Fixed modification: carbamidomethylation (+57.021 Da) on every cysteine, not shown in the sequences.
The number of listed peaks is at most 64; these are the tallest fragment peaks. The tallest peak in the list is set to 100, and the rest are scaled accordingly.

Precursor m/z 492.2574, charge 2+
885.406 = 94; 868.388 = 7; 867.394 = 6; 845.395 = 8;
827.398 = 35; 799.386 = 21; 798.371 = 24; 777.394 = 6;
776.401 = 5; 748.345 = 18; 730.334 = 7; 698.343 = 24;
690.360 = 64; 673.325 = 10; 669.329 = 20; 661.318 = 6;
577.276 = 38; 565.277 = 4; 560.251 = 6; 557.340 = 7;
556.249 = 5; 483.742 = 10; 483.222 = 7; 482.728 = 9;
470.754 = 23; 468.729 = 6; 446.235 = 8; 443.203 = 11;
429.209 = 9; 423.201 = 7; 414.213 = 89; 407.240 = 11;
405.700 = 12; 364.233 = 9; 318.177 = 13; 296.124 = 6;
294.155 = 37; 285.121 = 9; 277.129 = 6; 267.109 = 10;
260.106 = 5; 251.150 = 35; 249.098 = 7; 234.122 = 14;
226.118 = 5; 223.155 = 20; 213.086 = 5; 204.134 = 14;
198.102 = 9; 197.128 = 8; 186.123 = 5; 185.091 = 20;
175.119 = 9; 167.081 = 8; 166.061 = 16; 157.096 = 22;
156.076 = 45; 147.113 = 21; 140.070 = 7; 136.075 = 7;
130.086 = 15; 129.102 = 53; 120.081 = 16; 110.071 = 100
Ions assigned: [(110.071, "imm H"), (129.102, "a1"), (130.086, "y1-NH3"), (147.113, "y1"), (157.096, "b1"), (186.123, "y2-H2O"), (204.134, "y2"), (223.155, "internal HL-CO"), (251.150, "internal HL"), (260.106, "internal MQ"), (294.155, "b2"), (318.177, "y3"), (405.700, "y7-NH3++"), (407.240, "b3"), (414.213, "y7++"), (429.209, "y4-NH3"), (446.235, "y4"), (483.742, "p-NH3++"), (560.251, "y5-NH3"), (577.276, "y5"), (690.360, "y6")]
Proposed sequence: (+43.01)-IHLMQNGK (0.90)
Mods: carbamylation on the N-terminus
Formula: C41H70N14O12S
Explained intensity: 50%
Cleavages seen: 7 of 7
Observed mass: 982.500 Da
Residues the ladder does not order: none

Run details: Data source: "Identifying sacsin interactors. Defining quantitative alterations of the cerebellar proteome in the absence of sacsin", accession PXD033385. The study's record names Homo sapiens and Mus musculus. Mouse cerebellum lysed in 8 M urea, in-solution trypsin digestion, label-free nLC-ESI-MS/MS on Orbitrap Exploris 480; sacsin immunoprecipitation eluates from differentiated SH-SY5Y cells analysed on Q Exactive HF. Sample conditions: strain: C57BL/6; material: cerebellum; genotype: wild type; extract: whole tissue lysate (8 M urea); method: Orbitrap Exploris 480. The protease here was trypsin. These are HCD spectra.